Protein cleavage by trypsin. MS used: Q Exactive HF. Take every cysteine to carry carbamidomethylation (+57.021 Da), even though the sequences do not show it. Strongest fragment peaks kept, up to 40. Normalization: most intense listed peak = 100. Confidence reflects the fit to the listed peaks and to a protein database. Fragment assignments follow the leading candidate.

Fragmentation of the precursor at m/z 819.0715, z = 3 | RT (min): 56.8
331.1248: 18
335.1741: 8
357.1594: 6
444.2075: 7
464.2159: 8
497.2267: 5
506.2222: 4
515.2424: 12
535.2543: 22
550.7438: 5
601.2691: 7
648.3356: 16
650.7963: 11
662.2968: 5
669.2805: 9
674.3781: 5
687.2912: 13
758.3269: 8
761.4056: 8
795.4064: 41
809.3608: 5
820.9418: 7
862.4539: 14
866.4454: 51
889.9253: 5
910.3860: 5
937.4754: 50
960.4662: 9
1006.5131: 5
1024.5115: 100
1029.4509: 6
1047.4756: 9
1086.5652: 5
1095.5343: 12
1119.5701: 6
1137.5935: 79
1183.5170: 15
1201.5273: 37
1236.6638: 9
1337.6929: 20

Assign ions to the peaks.
335.1741 [y3 +GMK] | 464.2159 [y4 +E] | 535.2543 [y5 +A] | 648.3356 [y6 +I] | 795.4064 [y7 +F] | 866.4454 [y8 +A] | 937.4754 [y9 +A] | 1024.5115 [y10 +S] | 1137.5935 [y11 +L] | 1236.6638 [y12 +V] | 1006.5131 [y21^2] | 331.1248 [b3 +TND] | 444.2075 [b4 +L] | 515.2424 [b5 +A] | 687.2912 [b7 +GD] | 669.2805 [b7-18] | 1029.4509 [b11-18] | 1201.5273 [b13-18]

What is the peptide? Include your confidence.
TNDLAGDGTTTATVLSAAFIAEGMK 99%

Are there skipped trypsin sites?
Missed cleavages: none.